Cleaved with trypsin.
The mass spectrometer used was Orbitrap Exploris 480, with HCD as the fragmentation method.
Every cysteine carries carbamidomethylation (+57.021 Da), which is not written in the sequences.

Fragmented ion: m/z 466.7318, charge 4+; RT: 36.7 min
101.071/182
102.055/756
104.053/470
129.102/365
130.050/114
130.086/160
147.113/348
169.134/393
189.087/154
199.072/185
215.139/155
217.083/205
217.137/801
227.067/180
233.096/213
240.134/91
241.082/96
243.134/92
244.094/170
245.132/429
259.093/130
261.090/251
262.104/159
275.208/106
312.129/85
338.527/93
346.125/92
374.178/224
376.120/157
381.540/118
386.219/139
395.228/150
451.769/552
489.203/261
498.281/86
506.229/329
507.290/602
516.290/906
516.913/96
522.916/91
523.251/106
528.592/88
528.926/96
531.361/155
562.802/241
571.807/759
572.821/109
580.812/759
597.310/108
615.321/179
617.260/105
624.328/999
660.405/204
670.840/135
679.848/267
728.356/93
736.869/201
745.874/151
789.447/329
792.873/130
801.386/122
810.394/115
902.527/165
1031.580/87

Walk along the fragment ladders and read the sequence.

The precursor has m/z 466.7318 and charge 4+, which gives a neutral mass of 1862.898 Da.

Start at 19.018 (water plus a proton) and follow the y series from the C-terminus:
y1 147.113: +128.095 = K
y2 275.208: +128.095 = K
y4 531.361: +256.153 = possibly K + Q (order not shown)
y5 660.405: +129.044 = E
y6 789.447: +129.042 = E
y7 902.527: +113.080 = L/I
y8 1031.580: +129.053 = E
From the last y ion to the whole peptide (MH+): 832.33 = an open gap

The b ladder begins at 1.007 (a proton) and is read from the N-terminus:
b2 245.132: +244.125 = possibly F + P, or L/I + M (order not shown)
b3 374.178: +129.046 = E
b4 489.203: +115.025 = a mass that would fit D
b5 617.260: +128.057 = Q

b 617.260 plus y 1031.580 differs from the neutral mass plus two protons by 216.07 = possibly D + T, or E + S (order not shown)

Together the steps give [gap 244.125]E[gap 115.025]Q[gap 216.07]ELEE[gap 256.153]KK, with each open stretch written as its mass. L = Leu or Ile.

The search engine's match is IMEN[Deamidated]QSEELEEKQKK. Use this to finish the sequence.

244.125 Da is IM, whose residues add up to 244.125.
115.025 Da is N[Deamidated], whose residues add up to 115.027.
216.07 Da is SE, whose residues add up to 216.075.
256.153 Da is KQ, whose residues add up to 256.154.
Its calculated mass is 1862.893 Da, and the precursor gives 1862.898.

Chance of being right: 0.90
Other candidates: IMENQ[Deamidated]SEELEEKQKK (0.05)
What each peak is (first sequence):
101.071 Q immonium
102.055 E immonium
104.053 M immonium
129.102 y1-18
130.086 y1-17
147.113 y1
189.087 internal-SE-28
199.072 internal-SE-18
215.139 internal-EL-28
217.083 internal-SE
217.137 a2
233.096 internal-ME-28
241.082 internal-EE-18
243.134 internal-EL
244.094 internal-N[Deamidated]Q
245.132 b2
259.093 internal-EE
261.090 internal-ME
275.208 y2
346.125 internal-SEE
374.178 b3
376.120 internal-MEN[Deamidated]
386.219 y6-18^2
395.228 y6^2
451.769 y7^2
489.203 b4
507.290 y8-18^2
516.290 y8^2
531.361 y4
571.807 y9-18^2
580.812 y9^2
615.321 y10-18^2
617.260 b5
624.328 y10^2
660.405 y5
679.848 y11-17^2
736.869 y12-18^2
745.874 y12^2
789.447 y6
801.386 y13-18^2
810.394 y13^2
902.527 y7
1031.580 y8